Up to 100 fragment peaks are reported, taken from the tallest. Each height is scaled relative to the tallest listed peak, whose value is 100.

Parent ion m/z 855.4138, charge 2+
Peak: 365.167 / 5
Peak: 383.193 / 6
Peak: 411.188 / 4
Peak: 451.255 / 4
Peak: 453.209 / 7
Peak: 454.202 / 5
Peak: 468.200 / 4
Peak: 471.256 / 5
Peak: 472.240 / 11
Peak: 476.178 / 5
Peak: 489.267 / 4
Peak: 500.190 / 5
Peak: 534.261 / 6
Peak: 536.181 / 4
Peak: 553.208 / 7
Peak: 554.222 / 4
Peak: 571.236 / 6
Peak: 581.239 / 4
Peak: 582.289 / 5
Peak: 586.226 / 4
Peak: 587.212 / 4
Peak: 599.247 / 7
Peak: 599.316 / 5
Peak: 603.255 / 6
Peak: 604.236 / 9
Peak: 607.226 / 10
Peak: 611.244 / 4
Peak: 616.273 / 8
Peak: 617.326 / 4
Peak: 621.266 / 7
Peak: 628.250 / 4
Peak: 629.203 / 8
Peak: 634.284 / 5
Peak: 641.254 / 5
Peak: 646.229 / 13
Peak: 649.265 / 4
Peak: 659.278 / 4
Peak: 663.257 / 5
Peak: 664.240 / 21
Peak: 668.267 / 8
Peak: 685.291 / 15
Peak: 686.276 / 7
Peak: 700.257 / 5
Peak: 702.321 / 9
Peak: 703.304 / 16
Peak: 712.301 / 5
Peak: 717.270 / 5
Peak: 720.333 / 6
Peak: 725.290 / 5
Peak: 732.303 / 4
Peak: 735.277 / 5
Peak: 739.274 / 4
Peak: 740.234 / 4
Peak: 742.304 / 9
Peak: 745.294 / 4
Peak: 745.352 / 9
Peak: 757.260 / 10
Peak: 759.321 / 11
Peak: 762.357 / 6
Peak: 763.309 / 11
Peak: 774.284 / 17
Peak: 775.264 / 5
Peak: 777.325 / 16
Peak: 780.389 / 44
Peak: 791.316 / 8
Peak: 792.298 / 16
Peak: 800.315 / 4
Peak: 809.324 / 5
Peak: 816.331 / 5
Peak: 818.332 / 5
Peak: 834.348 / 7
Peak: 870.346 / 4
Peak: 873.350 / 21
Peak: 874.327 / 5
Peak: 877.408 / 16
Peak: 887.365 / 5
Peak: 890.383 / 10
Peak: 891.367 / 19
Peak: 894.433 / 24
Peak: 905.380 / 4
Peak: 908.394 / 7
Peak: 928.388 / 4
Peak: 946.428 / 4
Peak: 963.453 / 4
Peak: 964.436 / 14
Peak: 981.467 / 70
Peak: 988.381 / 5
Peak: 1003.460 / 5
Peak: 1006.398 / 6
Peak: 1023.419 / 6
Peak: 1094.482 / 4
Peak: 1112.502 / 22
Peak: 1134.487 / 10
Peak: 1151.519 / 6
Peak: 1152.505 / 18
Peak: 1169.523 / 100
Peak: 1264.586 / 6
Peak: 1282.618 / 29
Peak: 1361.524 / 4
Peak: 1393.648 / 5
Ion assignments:
- y4, 489.27
- y5 +Q, 617.33
- y6 +Y, 780.39
- y7 +N, 894.43
- y8 +S, 981.47
- y9 +M, 1112.50
- y10 +G, 1169.52
- y11 +L, 1282.62
- y4-H2O, 471.26
- y4-NH3, 472.24
- y5-H2O, 599.32
- y7-NH3, 877.41
- y8-H2O, 963.45
- y8-NH3, 964.44
- y9-H2O, 1094.48
- y10-H2O, 1151.52
- y10-NH3, 1152.51
- y11-H2O, 1264.59
- y12-H2O, 1393.65
- b4-NH3, 411.19
Proposed sequence: IANELGMSNYQQVDK
Estimated confidence: 99%
Mods: none
Calculated mass: 1708.8090 Da
Share of listed intensity explained: 41%
From protein: Small, acid-soluble spore protein alpha (sspA, Q183C2)
Residues: 26-40
Protein's organism: Clostridioides difficile
Neutral mass: 1708.813 Da
Peptide ends: one end was not made by the enzyme
Order not shown by the fragments: I1-E4, Q12-K15

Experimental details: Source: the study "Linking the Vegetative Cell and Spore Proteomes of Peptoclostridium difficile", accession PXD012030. Sample from Clostridioides difficile 630. Conditions of this sample: strain: 630; method: 15N metabolic labelling; ZIC-HILIC fractionation; nanoLC FT-ICR MS/MS. Digest: trypsin.